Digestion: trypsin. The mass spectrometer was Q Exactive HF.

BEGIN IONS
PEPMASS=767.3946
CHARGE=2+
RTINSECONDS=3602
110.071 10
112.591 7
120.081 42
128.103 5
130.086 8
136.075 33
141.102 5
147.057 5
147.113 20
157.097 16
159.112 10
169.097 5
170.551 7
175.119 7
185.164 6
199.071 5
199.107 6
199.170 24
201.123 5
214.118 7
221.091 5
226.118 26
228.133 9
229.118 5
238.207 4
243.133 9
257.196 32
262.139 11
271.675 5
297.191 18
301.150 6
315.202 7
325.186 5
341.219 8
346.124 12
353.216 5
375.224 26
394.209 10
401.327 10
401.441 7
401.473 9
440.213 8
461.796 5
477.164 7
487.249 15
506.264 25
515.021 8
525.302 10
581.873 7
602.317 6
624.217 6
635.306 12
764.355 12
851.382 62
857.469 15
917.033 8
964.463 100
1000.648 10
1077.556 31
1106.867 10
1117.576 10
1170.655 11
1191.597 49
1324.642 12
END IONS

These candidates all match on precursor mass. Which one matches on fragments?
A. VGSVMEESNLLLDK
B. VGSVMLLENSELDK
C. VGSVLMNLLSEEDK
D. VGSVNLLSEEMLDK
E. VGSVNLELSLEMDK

Answer: D

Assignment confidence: 99%
Marked peaks: 147.113 -> y(1), 262.139 -> y(2), 375.224 -> y(3), 506.264 -> y(4), 635.306 -> y(5), 764.355 -> y(6), 851.382 -> y(7), 964.463 -> y(8), 1077.556 -> y(9), 1191.597 -> y(10), 157.097 -> b(2), 130.086 -> y(1)-NH3, 226.118 -> b(3)-H2O, 325.186 -> b(4)-H2O, 440.213 -> b(5)-NH3, 201.123 -> int LS, 214.118 -> int VN, 228.133 -> int NL, 229.118 -> int LD, 301.150 -> int SVN, 341.219 -> int NLL, 346.124 -> int SEE, 477.164 -> int SEEM